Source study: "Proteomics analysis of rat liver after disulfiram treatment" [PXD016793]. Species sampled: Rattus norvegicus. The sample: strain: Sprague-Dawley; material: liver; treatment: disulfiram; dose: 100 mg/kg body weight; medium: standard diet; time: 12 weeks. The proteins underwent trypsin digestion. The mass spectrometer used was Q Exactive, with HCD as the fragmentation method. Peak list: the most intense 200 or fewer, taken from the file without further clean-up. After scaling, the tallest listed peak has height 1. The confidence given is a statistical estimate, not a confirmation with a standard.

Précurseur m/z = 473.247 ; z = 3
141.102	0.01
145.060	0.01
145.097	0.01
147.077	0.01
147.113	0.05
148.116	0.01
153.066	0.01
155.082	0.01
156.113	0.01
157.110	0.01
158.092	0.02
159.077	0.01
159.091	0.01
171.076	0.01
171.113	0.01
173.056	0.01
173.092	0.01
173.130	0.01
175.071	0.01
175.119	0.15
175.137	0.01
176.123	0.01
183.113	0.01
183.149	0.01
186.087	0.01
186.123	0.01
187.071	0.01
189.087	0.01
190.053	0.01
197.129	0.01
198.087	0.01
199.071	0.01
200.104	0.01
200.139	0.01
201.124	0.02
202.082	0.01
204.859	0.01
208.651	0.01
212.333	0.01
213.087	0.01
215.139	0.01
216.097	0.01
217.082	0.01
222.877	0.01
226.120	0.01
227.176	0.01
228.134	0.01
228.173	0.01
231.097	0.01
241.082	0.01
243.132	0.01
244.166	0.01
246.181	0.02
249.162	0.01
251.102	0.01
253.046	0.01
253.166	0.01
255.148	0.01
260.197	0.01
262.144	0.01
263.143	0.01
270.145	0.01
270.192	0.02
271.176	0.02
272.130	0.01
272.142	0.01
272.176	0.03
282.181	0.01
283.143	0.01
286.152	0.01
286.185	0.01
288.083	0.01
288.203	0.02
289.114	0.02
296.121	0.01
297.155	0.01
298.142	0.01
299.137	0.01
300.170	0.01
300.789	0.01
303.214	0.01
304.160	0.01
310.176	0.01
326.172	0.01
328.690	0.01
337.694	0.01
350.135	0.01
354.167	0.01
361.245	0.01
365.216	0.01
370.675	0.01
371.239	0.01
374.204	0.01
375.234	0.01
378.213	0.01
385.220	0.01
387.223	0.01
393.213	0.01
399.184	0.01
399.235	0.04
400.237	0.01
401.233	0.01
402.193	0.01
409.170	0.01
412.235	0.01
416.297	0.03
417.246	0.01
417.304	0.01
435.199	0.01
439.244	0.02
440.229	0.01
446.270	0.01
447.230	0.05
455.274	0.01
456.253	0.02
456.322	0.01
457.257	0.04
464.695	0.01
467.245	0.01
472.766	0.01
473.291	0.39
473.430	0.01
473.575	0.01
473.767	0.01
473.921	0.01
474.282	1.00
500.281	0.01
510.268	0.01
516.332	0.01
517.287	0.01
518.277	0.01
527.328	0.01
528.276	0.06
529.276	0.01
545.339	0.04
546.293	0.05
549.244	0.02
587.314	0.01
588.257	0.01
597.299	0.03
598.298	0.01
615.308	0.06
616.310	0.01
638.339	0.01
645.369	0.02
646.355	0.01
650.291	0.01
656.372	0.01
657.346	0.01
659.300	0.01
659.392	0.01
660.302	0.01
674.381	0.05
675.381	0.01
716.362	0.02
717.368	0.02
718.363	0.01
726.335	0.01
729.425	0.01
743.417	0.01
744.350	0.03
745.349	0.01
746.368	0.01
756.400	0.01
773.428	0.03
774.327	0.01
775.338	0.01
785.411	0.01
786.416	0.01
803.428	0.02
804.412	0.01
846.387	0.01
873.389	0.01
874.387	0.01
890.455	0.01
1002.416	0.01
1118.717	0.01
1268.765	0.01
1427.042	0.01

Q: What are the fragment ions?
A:
* 147.113 = y1
* 303.214 = y2
* 416.297 = y3
* 208.651 = y3^2
* 545.339 = y4
* 674.381 = y5
* 337.694 = y5^2
* 803.428 = y6
* 890.455 = y7
* 270.192 = b2
* 399.235 = b3
* 528.276 = b4
* 615.308 = b5
* 744.350 = b6
* 873.389 = b7
* 286.185 = y2-17
* 200.139 = y3-17^2
* 527.328 = y4-18
* 656.372 = y5-18
* 328.690 = y5-18^2
* 785.411 = y6-18
* 393.213 = y6-18^2
* 253.166 = b2-17
* 510.268 = b4-18
* 597.299 = b5-18
* 726.335 = b6-18
* 371.239 = a3
* 500.281 = a4
* 587.314 = a5
* 467.245 = prec-18^3
* 148.116 = y1 M+1
* 400.237 = b3 M+1
* 417.304 = y3 M+1
* 529.276 = b4 M+1
* 598.298 = b5-18 M+1
* 616.310 = b5 M+1
* 675.381 = y5 M+1
* 745.349 = b6 M+1
* 786.416 = y6-18 M+1
* 874.387 = b7 M+1

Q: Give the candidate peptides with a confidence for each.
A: RLEESEEELRK
Match probability: 0.99